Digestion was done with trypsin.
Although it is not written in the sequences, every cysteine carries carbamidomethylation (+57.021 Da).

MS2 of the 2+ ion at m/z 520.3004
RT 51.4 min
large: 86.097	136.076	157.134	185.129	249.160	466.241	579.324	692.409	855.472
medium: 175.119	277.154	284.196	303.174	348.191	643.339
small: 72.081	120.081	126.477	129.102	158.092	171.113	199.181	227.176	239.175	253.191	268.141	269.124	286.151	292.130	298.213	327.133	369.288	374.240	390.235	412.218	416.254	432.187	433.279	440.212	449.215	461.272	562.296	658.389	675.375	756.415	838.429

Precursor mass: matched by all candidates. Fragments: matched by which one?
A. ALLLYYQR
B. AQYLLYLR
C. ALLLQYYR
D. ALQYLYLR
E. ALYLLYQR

E, i.e. ALYLLYQR.

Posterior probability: 0.99
Fragment assignments:
m/z 86.097: L/I immonium
m/z 136.076: Y immonium
m/z 157.134: a2+
m/z 158.092: y1-NH3+
m/z 175.119: y1+
m/z 185.129: b2+
m/z 199.181: internal LL-CO
m/z 227.176: internal LL
m/z 249.160: internal LY-CO
m/z 277.154: internal LY
m/z 286.151: y2-NH3+
m/z 292.130: internal YQ
m/z 303.174: y2+
m/z 348.191: b3+
m/z 433.279: a4+
m/z 449.215: y3-NH3+
m/z 461.272: b4+
m/z 466.241: y3+
m/z 562.296: y4-NH3+
m/z 579.324: y4+
m/z 692.409: y5+
m/z 855.472: y6+